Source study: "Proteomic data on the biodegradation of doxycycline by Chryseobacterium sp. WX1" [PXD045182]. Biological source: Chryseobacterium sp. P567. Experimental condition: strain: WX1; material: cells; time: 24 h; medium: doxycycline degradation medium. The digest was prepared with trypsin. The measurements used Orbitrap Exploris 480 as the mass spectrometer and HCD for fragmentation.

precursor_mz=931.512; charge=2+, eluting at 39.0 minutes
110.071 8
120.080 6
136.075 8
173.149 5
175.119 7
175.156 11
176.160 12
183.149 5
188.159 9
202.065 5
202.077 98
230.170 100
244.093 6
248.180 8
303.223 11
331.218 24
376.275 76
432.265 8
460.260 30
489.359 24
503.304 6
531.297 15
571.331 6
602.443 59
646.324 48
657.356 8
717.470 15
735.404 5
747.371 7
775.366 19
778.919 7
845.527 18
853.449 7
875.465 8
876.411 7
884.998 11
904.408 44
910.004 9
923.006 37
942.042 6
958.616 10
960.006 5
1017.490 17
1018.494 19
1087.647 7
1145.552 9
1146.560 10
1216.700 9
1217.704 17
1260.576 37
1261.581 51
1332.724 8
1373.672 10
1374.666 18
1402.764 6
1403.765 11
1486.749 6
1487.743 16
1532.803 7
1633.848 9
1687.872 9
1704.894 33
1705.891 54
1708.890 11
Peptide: [+229.1629]-TEADEEIQDLLK[+229.1629]
Conf.: 99%
Modified residues: a TMT 6/10/11-plex tag on the N-terminus and a TMT 6/10/11-plex tag on K12
Elemental formula: C75[13C]8H138N16[15N]2O29
Share of listed intensity explained: 60%
Backbone bonds with an ion: 11 of 11
Peak annotations: [(376.275, "y1"), (489.359, "y2"), (602.443, "y3"), (717.470, "y4"), (845.527, "y5"), (958.616, "y6"), (1087.647, "y7"), (1216.700, "y8"), (1402.764, "y10"), (331.218, "b1"), (460.260, "b2"), (531.297, "b3"), (646.324, "b4"), (775.366, "b5"), (904.408, "b6"), (1017.490, "b7"), (1145.552, "b8"), (1260.576, "b9"), (1373.672, "b10"), (1486.749, "b11"), (657.356, "y9-H2O++"), (303.223, "a1"), (432.265, "a2"), (503.304, "a3"), (747.371, "a5"), (876.411, "a6"), (244.093, "internal QD"), (230.170, "intact tag"), (1018.494, "b7 M+1"), (1146.560, "b8 M+1"), (1261.581, "b9 M+1")]